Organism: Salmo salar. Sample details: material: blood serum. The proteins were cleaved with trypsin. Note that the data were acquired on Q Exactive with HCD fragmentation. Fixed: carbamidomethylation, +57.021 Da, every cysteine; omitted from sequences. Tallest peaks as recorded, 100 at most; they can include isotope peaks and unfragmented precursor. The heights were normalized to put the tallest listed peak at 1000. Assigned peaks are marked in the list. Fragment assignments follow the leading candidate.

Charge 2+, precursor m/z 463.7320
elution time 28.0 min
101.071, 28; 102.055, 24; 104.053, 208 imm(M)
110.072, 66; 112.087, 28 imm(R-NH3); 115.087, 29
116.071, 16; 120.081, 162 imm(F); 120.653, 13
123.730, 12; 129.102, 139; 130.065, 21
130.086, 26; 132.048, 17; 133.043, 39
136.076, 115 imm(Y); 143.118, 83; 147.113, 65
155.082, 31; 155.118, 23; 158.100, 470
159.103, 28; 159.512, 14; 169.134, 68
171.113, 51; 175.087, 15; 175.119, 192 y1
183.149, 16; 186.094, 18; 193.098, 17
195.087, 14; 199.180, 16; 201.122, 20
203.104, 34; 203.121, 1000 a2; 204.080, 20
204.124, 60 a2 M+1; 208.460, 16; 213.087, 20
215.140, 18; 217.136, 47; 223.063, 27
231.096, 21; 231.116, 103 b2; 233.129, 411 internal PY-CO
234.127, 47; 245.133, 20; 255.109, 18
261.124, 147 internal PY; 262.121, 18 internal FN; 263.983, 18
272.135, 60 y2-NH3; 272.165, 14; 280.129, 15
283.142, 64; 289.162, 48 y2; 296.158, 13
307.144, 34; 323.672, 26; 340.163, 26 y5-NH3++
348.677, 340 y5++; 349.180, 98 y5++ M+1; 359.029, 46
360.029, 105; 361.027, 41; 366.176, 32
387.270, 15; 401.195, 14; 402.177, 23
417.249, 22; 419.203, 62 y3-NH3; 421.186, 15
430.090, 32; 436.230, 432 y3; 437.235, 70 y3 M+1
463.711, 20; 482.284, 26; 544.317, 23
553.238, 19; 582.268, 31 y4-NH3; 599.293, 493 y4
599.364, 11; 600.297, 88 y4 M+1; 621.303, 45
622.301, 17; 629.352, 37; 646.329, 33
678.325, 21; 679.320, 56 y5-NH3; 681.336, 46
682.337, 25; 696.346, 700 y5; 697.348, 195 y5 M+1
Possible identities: {"MVPYFNR": "99%"}
Chemical formula: C43H63N11O10S | Precursor error: +1.6 ppm | Share of listed intensity explained: 67% | Bonds covered: 5 of 6 | From protein: Alpha-2-macroglobulin isoform X1 (LOC106612536, A0ABM3FAW8) | Taxon: Salmo salar | Measured neutral mass: 925.449 Da | Termini: one end was not made by the enzyme